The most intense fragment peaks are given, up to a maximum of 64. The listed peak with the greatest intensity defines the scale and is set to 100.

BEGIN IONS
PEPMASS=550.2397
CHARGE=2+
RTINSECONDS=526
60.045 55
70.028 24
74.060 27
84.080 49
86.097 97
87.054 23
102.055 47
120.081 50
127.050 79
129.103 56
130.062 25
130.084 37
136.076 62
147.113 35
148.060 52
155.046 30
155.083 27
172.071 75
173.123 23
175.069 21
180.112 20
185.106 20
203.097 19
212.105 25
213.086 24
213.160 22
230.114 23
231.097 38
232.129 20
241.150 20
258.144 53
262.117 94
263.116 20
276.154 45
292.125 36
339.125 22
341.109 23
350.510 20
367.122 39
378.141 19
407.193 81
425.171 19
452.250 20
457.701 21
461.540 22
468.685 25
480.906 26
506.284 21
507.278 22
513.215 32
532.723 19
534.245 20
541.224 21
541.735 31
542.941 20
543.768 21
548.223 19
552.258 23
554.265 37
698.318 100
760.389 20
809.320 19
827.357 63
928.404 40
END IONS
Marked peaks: 147.11 (y1), 276.15 (y2), 407.19 (y3), 698.32 (y5), 827.36 (y6), 928.40 (y7), 172.07 (b2), 130.08 (y1-NH3), 258.14 (y2-H2O), 513.22 (y8-NH3++), 155.05 (b2-NH3), 74.06 (Imm-T), 84.08 (Imm-K-NH3), 87.05 (Imm-N), 102.06 (Imm-E), 136.08 (Imm-Y)
Assignment: GNTEYQMEK
Conf.: high
Modifications: none | Theoretical neutral mass: 1098.4652 Da | Error: -0.3 ppm | Intensity explained: 36% | Backbone bonds with an ion: 6 of 8 | Precursor neutral mass: 1098.465 Da | Stretches of unproven order: G1-N2, Y5-Q6

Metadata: Acetone-precipitated proteins separated by Cy-dye 2D DIGE; differential spots excised from silver-stained gels, in-gel trypsin digested, analysed on an Agilent 6550 Q-TOF with HPLC-Chip C18, 20 min gradient. Protease for the digest: trypsin. The measurements were made on 6550 iFunnel Q-TOF LC/MS.